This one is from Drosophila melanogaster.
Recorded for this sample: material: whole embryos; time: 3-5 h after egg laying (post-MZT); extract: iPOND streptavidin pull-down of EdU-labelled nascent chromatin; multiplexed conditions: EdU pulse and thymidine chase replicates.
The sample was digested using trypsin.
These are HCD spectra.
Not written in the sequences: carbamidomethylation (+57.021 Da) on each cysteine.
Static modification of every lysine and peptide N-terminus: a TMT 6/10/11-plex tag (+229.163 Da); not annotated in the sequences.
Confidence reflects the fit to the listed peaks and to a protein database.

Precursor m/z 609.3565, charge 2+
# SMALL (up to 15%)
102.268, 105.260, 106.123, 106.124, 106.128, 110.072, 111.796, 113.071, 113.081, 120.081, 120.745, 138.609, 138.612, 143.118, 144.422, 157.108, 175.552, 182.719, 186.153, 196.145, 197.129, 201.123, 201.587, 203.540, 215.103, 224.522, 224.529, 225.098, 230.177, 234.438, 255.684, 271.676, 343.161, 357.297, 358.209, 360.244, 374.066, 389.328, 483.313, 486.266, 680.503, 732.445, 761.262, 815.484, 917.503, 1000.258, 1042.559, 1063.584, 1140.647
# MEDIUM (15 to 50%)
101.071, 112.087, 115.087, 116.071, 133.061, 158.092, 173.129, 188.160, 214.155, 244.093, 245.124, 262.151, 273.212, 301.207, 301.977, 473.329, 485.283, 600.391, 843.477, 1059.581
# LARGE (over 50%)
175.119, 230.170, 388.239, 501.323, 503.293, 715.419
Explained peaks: 101.071 Q immonium | 112.087 R-NH3 immonium | 157.108 y1-H2O | 158.092 y1-NH3 | 173.129 internal SI-CO | 175.119 y1 | 201.123 internal SI | 215.103 internal VD | 230.170 intact tag | 244.093 internal DQ | 245.124 y2-NH3 | 262.151 y2 | 273.212 a1 | 301.207 b1 | 343.161 internal VDQ | 358.209 y3-NH3 | 360.244 a2 | 388.239 b2 | 473.329 a3 | 483.313 b3-H2O | 485.283 y4-H2O | 486.266 y4-NH3 | 501.323 b3 | 503.293 y4 | 600.391 b4 | 715.419 b5 | 815.484 a6 | 843.477 b6 | 917.503 y8
Best match: ASIVDQLSR (prob. 99%)
Modifications: only the fixed ones
Theoretical neutral mass: 1216.6978 Da
Error: +0.5 ppm
Intensity explained: 65%
Bond coverage: 8 of 8
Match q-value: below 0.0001
Protein match: Geminin (geminin, Q7JX41)
Neutral mass: 1216.698 Da
Residues the ladder does not order: none